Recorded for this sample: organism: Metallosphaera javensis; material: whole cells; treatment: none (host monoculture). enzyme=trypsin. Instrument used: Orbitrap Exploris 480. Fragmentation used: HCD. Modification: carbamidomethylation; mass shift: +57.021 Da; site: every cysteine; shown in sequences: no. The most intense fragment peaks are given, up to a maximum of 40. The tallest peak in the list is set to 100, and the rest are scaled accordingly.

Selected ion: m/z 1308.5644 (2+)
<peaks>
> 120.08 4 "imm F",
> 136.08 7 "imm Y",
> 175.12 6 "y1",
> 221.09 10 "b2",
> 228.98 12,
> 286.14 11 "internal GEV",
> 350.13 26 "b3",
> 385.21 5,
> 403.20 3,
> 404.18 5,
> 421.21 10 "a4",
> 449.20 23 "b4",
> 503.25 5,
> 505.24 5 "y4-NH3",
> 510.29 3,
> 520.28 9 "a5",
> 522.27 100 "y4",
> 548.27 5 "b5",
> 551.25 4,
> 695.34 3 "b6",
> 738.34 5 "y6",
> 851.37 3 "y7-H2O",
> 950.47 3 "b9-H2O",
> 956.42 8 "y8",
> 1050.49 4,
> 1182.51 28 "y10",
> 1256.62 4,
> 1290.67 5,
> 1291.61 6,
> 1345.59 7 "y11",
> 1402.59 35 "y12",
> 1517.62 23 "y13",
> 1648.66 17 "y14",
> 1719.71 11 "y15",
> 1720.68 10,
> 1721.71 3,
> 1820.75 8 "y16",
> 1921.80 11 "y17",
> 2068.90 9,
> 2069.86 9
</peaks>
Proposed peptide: YGEVVFTTAMN(+0.98)GYPESMTDPSYR
Match confidence: 99%
Runners-up: n/a
Monoisotopic mass: 2615.1196 Da
Measured neutral mass: 2615.114 Da
Order taken from the database: Y1-G2, P14-E15, S16-M17, T18-D19, P20-Y22